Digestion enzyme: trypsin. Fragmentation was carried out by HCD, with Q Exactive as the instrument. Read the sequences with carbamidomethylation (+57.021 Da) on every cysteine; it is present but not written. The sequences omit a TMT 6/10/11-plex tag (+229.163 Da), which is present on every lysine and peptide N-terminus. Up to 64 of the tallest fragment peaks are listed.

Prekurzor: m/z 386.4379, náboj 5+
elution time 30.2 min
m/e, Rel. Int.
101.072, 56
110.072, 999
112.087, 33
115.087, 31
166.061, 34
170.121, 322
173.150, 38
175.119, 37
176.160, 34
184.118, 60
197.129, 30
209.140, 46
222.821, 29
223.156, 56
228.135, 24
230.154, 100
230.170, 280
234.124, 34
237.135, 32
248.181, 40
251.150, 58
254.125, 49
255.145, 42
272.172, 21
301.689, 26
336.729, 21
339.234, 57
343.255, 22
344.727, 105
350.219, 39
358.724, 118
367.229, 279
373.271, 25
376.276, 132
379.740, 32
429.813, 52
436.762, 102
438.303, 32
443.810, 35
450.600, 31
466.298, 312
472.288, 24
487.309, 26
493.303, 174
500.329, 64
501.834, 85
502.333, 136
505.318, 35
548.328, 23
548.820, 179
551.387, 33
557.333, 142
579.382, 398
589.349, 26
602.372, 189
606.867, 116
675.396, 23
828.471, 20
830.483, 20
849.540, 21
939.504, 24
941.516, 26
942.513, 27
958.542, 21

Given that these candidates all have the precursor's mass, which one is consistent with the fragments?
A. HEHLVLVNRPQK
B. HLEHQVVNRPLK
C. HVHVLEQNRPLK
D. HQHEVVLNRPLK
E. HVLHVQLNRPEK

E
The number of matched b and y ions is 3 for A, 4 for B, 6 for C, 4 for D and 17 for E.

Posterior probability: 99%
Fragment matches: Imm-H 110.072, b3 579.382, b2 466.298, tag ion 230.170, b1 367.229, y3 602.372, y7-NH3^2 548.820, y6^2 493.303, y7^2 557.333, y1 376.276, b4^2 358.724, y8^2 606.867, y5^2 436.762, b1^2 184.118, internal-LH 251.150, a1 339.234, internal-LH-CO 223.156, Imm-Q 101.072, internal-HV-CO 209.140, internal-VLH 350.219, y2 505.318, a3 551.387, Imm-R-NH3 112.087, a2 438.303, y4^2 379.740, internal-HV 237.135, y9^3 450.600, y2-H2O 487.309, y3^2 301.689, b6^2 472.288, internal-VQ 228.135, y9^2 675.396, y7-H2O^2 548.328